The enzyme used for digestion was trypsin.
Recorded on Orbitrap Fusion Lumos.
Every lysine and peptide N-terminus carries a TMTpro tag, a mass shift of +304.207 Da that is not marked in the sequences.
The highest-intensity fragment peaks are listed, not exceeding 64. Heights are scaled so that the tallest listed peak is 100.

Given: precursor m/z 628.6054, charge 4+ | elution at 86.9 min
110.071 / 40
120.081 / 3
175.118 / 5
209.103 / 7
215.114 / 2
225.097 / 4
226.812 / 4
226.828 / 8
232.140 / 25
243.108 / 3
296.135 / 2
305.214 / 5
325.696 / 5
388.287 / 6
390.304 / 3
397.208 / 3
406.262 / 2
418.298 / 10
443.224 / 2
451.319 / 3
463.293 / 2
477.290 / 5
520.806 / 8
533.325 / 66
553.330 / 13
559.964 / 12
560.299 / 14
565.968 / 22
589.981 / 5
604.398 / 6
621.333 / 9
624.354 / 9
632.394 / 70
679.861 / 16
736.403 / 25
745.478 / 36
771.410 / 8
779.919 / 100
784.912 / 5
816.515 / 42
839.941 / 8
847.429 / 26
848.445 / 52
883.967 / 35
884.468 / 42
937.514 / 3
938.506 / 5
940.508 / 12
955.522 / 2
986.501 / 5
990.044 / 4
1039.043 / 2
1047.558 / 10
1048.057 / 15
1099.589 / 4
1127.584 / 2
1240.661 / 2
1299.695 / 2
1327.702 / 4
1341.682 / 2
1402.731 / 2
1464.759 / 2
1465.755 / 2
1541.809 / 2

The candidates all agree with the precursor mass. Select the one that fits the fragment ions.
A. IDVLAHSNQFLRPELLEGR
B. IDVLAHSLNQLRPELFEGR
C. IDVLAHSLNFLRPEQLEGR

Choice B (IDVLAHSLNQLRPELFEGR). b and y ions with a match: 17 for A, 20 for B and 18 for C.

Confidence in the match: firm, 99%
Interpreted peaks:
* 110.07 = imm. H
* 120.08 = imm. F
* 175.12 = y1
* 209.10 = internal AH
* 215.11 = y2-NH3
* 225.10 = internal HS
* 232.14 = y2
* 243.11 = internal NQ
* 296.14 = internal AHS
* 305.21 = tag ion
* 390.30 = a1
* 418.30 = b1
* 443.22 = internal SLNQ
* 477.29 = b6^2
* 520.81 = b7^2
* 533.33 = b2
* 565.97 = y14^3
* 604.40 = a3
* 621.33 = y5
* 624.35 = parent-NH3^4
* 632.39 = b3
* 679.86 = y11^2
* 736.40 = y12^2
* 745.48 = b4
* 771.41 = y13-NH3^2
* 779.92 = y13^2
* 816.52 = b5
* 839.94 = y14-NH3^2
* 847.43 = y7
* 848.45 = y14^2
* 883.97 = y15^2
* 884.47 = y15^2 isotope
* 940.51 = y16^2
* 986.50 = y8-NH3
* 990.04 = y17^2
* 1039.04 = y18-NH3^2
* 1047.56 = y18^2
* 1048.06 = y18^2 isotope
* 1099.59 = y9-NH3
* 1341.68 = y11-NH3
* 1541.81 = y13-NH3